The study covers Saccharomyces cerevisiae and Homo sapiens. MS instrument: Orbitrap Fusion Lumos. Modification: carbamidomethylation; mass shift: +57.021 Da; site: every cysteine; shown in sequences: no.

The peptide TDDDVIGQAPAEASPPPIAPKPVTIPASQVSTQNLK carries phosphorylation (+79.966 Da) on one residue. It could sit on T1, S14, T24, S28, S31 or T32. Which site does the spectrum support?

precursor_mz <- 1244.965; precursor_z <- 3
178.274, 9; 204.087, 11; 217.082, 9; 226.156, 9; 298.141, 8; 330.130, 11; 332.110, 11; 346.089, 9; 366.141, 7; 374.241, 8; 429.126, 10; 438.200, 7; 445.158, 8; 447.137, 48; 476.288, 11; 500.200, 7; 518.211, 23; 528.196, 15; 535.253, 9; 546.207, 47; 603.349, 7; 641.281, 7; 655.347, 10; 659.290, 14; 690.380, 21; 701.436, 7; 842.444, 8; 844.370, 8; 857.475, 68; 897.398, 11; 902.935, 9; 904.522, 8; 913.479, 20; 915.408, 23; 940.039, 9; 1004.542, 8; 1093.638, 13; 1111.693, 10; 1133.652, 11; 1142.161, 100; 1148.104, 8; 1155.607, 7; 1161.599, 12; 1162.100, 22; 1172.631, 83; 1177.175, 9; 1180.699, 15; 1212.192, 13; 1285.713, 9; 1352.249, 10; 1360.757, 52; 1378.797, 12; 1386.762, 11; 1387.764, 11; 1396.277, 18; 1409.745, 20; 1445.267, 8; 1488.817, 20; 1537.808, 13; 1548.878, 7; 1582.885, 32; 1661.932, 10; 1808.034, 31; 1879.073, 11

Agreement with y22^2+ at 1142.161, y15 at 1582.885 and y17 at 1808.034 is found for S14 but not for T24. Evidence: b4 at 447.137, b5 at 546.207 and b9 at 915.408. Fits S14. Does not fit T1. S14 accounts for y22^2+ at 1142.161, y11 at 1172.631 and y15 at 1582.885, which S28 cannot do. The site is S14, that is, TDDDVIGQAPAEAS[+79.9663]PPPIAPKPVTIPASQVSTQNLK.

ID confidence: 99%
Ion assignments:
y22^2+ 1142.161
y11 1172.631
y27-98^2+ 1360.757
b4 447.137
b5 546.207
y15 1582.885
y17 1808.034
a5 518.211
b9 915.408
y6 690.380
y27^2+ 1409.745
y30-98^2+ 1488.817
y28-98^2+ 1396.277
b5-18 528.196
b6 659.290
y30^2+ 1537.808
y21^2+ 1093.638
y24-98^2+ 1212.192
y13 M+1 1387.764
internal DDV 330.130
y18 1879.073
b9-18 897.398
y13 1386.762
internal PPPIA 476.288
b3 332.110
y22-17^2+ 1133.652
b4-18 429.126
internal PK 226.156
y12 1285.713
y18^2+ 940.039
b2 217.082
internal DDD 346.089
internal DDDV 445.158
y17^2+ 904.522
internal PAE 298.141
b8 844.370
y9 1004.542
y3 374.241
y28^2+ 1445.267
y5 603.349
b6-18 641.281
y11-17 1155.607